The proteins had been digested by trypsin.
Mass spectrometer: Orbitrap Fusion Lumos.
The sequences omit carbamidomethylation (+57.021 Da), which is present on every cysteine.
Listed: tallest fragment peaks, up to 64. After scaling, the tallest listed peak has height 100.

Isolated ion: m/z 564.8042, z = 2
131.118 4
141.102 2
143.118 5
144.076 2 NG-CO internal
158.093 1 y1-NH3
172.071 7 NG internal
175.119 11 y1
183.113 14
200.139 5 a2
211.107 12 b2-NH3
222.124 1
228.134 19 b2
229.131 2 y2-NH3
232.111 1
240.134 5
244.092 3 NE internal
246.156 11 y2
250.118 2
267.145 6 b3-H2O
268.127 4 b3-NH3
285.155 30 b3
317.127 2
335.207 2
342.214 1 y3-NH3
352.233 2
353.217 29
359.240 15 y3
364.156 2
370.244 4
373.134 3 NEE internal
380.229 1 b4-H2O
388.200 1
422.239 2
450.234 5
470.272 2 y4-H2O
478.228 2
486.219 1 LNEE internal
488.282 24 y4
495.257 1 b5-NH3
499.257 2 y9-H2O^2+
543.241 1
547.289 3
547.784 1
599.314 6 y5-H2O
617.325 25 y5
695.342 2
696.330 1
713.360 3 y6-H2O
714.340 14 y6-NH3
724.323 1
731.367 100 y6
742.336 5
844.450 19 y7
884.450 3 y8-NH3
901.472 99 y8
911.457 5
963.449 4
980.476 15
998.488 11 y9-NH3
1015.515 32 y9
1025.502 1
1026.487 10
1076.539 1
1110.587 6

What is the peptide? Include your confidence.
#1 LNGLNEEIAR, 99%

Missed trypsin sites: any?
None.